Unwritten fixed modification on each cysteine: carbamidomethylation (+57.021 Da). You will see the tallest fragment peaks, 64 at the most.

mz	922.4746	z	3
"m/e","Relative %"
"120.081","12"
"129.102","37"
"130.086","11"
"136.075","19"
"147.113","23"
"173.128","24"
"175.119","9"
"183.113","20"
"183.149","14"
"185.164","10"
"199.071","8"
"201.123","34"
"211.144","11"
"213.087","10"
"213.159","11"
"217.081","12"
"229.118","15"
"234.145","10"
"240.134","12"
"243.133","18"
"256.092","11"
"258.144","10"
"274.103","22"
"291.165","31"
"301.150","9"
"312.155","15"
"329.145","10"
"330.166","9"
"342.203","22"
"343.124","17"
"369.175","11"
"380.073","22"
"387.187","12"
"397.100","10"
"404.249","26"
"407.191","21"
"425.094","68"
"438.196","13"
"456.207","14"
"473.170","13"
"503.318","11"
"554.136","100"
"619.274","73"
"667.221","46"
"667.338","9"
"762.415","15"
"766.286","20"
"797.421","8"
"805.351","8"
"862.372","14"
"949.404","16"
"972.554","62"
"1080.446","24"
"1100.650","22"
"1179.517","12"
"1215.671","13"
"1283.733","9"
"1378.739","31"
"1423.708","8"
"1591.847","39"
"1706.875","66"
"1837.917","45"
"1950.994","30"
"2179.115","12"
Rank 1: LSEGSLEVIMN(deam)GGVYDKPIMQVLGSK
Assignment confidence: 99%
Modified residues: deamidation on N11 | Chemical formula: C121H201N29O40S2 | Error: -0.3 ppm | Matched intensity: 62% | Bond coverage: 18 of 25 | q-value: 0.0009 | Precursor neutral mass: 2764.402 Da | Order taken from the database: L1-S2, S5-L6, E7-V8, G12-V14, P18-I19, M20-Q21
Identified fragments:
y_1-H2O: 129.102
y_1-NH3: 130.086
immonium Y: 136.075
y_1: 147.113
a_2: 173.128
b_2-H2O: 183.113
int. PI-CO: 183.149
int. VI-CO: 185.164
int. SE-H2O: 199.071
b_2: 201.123
int. PI: 211.144
int. VI: 213.159
int. SE: 217.081
int. EV: 229.118
y_2: 234.145
int. GSL-H2O: 240.134
int. LE: 243.133
int. SEG-H2O: 256.092
int. GSL: 258.144
int. SEG: 274.103
y_3: 291.165
b_3-H2O: 312.155
int. N(deam)GGV: 329.145
b_3: 330.166
int. LEV: 342.203
b_4-H2O: 369.175
b_4: 387.187
y_4: 404.249
int. YDK: 407.191
b_5-H2O: 456.207
y_5: 503.318
y_7: 762.415
y_9: 972.554
y_10: 1100.650
y_11: 1215.671
y_12: 1378.739
y_15: 1591.847
y_16: 1706.875
y_17: 1837.917
y_18: 1950.994
y_20: 2179.115

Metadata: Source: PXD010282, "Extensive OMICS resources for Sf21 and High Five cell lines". Species listed for the study: Spodoptera frugiperda and Trichoplusia ni. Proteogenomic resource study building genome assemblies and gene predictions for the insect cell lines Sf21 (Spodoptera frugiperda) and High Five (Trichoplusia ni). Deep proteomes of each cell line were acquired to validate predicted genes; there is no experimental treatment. Sample conditions: strain: Sf21; material: cells; extract: tryptic peptides, high pH reversed-phase prefractionated; method: MaxQuant Andromeda peak list, HCD FTMS. The peptides come from proteins digested with trypsin. Charge deconvolution was applied to those fragments whose charge was readable.